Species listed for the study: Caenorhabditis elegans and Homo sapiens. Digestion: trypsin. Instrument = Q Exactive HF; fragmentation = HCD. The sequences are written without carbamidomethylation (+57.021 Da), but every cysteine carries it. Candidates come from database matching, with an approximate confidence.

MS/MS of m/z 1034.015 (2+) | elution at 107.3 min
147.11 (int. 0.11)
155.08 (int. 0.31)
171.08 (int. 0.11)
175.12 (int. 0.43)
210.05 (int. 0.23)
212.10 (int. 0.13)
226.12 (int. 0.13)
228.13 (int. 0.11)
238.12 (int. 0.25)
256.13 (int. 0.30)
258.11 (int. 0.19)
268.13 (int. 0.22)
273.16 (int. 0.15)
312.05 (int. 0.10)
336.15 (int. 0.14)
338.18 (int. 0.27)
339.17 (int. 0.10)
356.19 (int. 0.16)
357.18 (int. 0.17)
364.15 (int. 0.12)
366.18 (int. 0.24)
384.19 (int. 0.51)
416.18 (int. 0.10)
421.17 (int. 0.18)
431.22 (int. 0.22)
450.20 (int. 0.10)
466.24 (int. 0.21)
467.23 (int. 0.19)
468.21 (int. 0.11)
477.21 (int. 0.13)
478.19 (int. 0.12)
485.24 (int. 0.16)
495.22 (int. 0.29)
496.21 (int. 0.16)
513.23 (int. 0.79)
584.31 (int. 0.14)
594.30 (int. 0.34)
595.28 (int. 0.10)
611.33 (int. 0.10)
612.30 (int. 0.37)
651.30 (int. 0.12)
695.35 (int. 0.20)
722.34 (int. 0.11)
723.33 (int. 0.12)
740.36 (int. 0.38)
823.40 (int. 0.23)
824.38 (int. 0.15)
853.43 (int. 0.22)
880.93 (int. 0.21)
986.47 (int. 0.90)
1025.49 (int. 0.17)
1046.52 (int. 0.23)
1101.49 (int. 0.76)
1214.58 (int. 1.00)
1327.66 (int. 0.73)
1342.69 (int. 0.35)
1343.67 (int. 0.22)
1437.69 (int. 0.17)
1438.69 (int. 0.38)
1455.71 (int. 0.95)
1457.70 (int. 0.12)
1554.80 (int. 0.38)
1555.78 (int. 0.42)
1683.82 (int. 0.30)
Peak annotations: 155.08 -> b2; 175.12 -> y1; 228.13 -> a3; 238.12 -> b3-H2O; 256.13 -> b3; 258.11 -> internal QE; 338.18 -> y2; 339.17 -> internal QEV-H2O; 356.19 -> a4; 357.18 -> internal QEV; 366.18 -> b4-H2O; 384.19 -> b4; 416.18 -> internal GTQE; 466.24 -> y3; 485.24 -> a5; 495.22 -> b5-H2O; 496.21 -> b5-NH3; 513.23 -> b5; 594.30 -> y4; 595.28 -> b6-NH3; 612.30 -> b6; 695.35 -> y5; 722.34 -> b7-H2O; 723.33 -> b7-NH3; 740.36 -> b7; 823.40 -> y6; 853.43 -> b8; 986.47 -> y7; 1025.49 -> p-NH3(2+); 1101.49 -> y8; 1214.58 -> y9; 1327.66 -> y10; 1437.69 -> y11-H2O; 1438.69 -> y11-NH3; 1455.71 -> y11; 1554.80 -> y12; 1683.82 -> y13
Peptide call: PGTQEVQILDYQTQQYR
Confidence in the match: 0.99
Modified residues: none; Theoretical neutral mass: 2066.0069 Da; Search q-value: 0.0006; Source protein: Probable acyl-coenzyme A oxidase acox-1.5 (acox-1.5, P34355); Species: Caenorhabditis elegans; Order taken from the database: P1-G2